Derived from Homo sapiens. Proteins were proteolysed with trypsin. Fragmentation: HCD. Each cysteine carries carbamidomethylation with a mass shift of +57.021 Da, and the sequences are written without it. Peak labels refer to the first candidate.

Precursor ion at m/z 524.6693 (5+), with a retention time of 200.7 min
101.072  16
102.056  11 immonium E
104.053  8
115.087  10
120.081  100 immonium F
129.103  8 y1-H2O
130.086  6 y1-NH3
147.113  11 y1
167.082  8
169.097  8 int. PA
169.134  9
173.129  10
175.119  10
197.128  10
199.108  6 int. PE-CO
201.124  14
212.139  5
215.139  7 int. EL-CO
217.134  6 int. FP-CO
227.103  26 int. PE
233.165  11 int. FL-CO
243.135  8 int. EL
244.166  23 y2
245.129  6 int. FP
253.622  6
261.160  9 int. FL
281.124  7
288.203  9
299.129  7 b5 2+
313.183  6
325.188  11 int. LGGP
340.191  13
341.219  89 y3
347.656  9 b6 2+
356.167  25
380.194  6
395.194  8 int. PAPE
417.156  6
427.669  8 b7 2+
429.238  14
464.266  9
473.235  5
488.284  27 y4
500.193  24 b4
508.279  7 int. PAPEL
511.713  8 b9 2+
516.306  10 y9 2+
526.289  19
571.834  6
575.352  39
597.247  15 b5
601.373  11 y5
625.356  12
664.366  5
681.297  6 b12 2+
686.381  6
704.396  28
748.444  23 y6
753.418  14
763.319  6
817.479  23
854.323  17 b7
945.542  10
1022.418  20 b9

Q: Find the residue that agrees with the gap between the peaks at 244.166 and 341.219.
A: Delta = 97.053; match: proline (P) (residue mass 97.053).

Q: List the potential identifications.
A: THTCPPCPAPELLGGPSVFLFPPK
Posterior probability: 0.99
Alternatives: none close
Further peaks fit a co-eluting peptide: VTLDPVQLESSLLR (3+, m/z 523.97): 175.119 [y1], 201.124 [b2], 288.203 [y2], 429.238 [b4], 526.289 [b5], 575.352 [y5], 625.356 [b6], 704.396 [y6], 753.418 [b7], 817.479 [y7], 945.542 [y8]